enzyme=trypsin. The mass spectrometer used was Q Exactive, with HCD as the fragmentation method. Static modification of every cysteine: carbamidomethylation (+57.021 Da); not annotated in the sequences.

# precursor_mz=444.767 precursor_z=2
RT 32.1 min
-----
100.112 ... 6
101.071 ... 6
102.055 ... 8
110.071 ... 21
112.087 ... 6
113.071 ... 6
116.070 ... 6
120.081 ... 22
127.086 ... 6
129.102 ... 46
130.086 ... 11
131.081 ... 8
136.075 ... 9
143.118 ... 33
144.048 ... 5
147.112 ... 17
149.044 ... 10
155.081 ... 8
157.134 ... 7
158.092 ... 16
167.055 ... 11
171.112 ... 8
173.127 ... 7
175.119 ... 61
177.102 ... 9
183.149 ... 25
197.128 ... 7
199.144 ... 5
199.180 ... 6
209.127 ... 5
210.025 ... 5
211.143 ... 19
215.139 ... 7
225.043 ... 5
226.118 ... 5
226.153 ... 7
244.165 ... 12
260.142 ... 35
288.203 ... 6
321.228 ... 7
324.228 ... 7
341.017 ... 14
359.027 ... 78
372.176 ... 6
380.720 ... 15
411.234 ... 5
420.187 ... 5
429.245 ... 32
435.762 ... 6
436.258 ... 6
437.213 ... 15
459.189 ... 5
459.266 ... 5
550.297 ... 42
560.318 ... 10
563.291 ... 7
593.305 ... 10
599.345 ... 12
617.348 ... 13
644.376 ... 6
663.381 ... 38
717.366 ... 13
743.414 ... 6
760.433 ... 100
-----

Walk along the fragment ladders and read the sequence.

Charge 2+ and m/z 444.767 put the neutral mass of the precursor at 887.519 Da.

y ions in order from the C-terminus, measured from water plus a proton (19.018):
y1 175.119: +156.101 = R
y3 437.213: +262.094 = a gap that could be D + F, or M + M
y4 550.297: +113.084 = L/I
y5 663.381: +113.084 = L/I
y6 760.433: +97.052 = P
Delta mass, final y ion to intact peptide (MH+): 128.09 = K

From these steps alone: KPLL{262.094}R. Any L could be I.

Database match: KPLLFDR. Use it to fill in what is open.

FD weighs 262.095, for the gap of 262.094.
Peptide mass: 887.523 Da (calculated).

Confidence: secure, 99%
Annotation: y1+ = 175.119, y3+ = 437.213, y4+ = 550.297, y5+ = 663.381, y6+ = 760.433, y6++ = 380.720, b2+ = 226.153, y1-NH3+ = 158.092, y3-NH3+ = 420.187, y6-NH3+ = 743.414, b2-NH3+ = 209.127, b3-H2O+ = 321.228, precursor-H2O++ = 435.762, precursor-NH3++ = 436.258, PLL internal = 324.228, immonium R-NH3 = 112.087, immonium F = 120.081